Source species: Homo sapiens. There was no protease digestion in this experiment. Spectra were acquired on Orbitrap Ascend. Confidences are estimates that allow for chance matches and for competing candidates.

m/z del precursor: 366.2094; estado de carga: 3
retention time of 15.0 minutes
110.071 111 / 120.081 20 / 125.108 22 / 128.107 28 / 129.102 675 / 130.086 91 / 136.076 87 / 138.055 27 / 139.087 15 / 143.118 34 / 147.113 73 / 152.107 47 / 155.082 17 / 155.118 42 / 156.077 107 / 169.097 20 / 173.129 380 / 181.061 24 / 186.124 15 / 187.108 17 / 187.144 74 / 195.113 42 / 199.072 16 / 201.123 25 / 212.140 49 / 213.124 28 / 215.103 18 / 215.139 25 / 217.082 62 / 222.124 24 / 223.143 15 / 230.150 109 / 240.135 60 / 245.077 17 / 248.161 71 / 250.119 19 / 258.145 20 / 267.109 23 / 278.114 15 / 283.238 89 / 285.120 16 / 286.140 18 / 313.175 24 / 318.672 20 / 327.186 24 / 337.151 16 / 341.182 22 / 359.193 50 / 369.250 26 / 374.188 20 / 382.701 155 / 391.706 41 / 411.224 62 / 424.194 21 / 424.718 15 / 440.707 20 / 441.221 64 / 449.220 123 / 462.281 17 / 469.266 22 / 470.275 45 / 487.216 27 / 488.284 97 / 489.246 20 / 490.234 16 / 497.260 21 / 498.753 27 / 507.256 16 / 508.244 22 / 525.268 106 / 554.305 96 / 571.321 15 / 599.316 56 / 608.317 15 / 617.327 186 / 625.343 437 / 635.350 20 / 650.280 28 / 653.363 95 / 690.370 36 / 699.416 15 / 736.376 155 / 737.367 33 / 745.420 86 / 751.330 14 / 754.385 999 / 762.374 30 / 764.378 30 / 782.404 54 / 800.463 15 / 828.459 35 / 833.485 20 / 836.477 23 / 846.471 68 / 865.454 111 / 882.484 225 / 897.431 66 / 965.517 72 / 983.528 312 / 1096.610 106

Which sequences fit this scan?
{"LTKEAIREH": "99%"}

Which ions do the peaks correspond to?
imm H (110.071), y1 (156.077), a2 (187.144), internal TK-H2O (212.140), b2 (215.139), internal TK (230.150), internal KE-H2O (240.135), internal KE (258.145), y2-H2O (267.109), y2 (285.120), y5++ (313.175), internal TKE-H2O (341.182), internal TKE (359.193), y3-NH3 (424.194), y3 (441.221), internal EAIR (470.275), y4 (554.305), y5-NH3 (608.317), y5 (625.343), y6-H2O (736.376), y6 (754.385), y7-NH3 (865.454), y7 (882.484), y8-H2O (965.517), y8 (983.528), p (1096.610)
Probable co-eluting peptide: TVDEKNYTK (3+, m/z 366.52): y1 (147.113), b2 (201.123), y2 (248.161), y3 (411.224), y4 (525.268), y5 (653.363), y6 (782.404), y7 (897.431)